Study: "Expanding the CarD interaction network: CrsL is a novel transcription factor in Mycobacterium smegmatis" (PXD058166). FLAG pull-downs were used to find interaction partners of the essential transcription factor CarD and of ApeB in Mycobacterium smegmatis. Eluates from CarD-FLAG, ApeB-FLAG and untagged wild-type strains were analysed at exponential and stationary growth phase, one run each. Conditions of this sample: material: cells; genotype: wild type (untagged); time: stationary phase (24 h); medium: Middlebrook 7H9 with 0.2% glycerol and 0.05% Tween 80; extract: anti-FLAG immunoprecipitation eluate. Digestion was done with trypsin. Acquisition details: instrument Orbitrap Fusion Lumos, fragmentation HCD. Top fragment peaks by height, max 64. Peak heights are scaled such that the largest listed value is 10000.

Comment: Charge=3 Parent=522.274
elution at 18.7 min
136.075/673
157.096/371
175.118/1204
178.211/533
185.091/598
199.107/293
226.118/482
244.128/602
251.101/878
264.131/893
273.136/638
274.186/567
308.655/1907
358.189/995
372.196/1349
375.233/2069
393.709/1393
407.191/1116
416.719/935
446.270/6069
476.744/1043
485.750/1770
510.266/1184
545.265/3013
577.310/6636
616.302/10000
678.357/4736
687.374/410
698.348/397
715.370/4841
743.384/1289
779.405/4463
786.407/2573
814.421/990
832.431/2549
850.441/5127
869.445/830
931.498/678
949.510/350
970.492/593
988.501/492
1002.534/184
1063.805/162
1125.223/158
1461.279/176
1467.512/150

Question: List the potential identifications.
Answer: KGSGSQAVATTMATVR
Est. probability: 99%

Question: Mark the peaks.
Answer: 175.118 y1, 274.186 y2, 375.233 y3, 446.270 y4, 577.310 y5, 678.357 y6, 779.405 y7, 850.441 y8, 949.510 y9, 545.265 b6, 273.136 b6++, 616.302 b7, 308.655 b7++, 715.370 b8, 358.189 b8++, 786.407 b9, 393.709 b9++, 988.501 b11, 832.431 y8-H2O, 416.719 y8-H2O++, 931.498 y9-H2O, 1002.534 y10-H2O, 264.131 b6-H2O++, 698.348 b8-NH3, 869.445 b10-H2O, 970.492 b11-H2O, 485.750 b11-H2O++, 687.374 a8

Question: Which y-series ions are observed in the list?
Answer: y1, y2, y3, y4, y5, y6, y7, y8 and y9.